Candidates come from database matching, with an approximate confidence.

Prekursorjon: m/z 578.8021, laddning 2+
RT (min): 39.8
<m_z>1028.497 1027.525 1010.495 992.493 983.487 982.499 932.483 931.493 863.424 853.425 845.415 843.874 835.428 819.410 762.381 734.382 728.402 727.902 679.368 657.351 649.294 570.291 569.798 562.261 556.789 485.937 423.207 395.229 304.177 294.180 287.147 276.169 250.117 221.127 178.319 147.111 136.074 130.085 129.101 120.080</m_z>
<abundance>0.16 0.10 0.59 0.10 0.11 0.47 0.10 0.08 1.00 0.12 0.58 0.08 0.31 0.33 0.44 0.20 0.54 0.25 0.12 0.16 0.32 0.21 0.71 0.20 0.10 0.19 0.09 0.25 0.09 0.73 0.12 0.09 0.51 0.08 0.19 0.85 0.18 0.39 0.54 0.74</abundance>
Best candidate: FREESLTFK (firm, 99%)
Chemical formula: C53H81N13O16; Explained intensity: 74%; Bonds covered: 6 of 8; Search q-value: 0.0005; Observed mass: 1155.590 Da; Order not shown by the fragments: F1-R2
Ion assignments: 120.080 is Imm-F; 129.101 is y1-H2O; 130.085 is y1-NH3; 147.111 is y1; 276.169 is y2-H2O; 287.147 is b2-NH3; 294.180 is y2; 304.177 is b2; 395.229 is y3; 423.207 is b7-H2O++; 562.261 is b4; 569.798 is parent-H2O++; 570.291 is parent-NH3++; 649.294 is b5; 734.382 is a6; 762.381 is b6; 835.428 is y7-H2O; 845.415 is b7-H2O; 853.425 is y7; 863.424 is b7; 982.499 is a8; 992.493 is b8-H2O; 1010.495 is b8

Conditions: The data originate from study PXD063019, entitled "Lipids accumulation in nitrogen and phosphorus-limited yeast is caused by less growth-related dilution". The study covers Yarrowia lipolytica and Rhodotorula toruloides. Experimental condition: strain: IFO0880; material: cells; method: label-free data-dependent acquisition, Orbitrap Fusion Lumos. Digestion was done with trypsin. MS2 fragmentation method: HCD.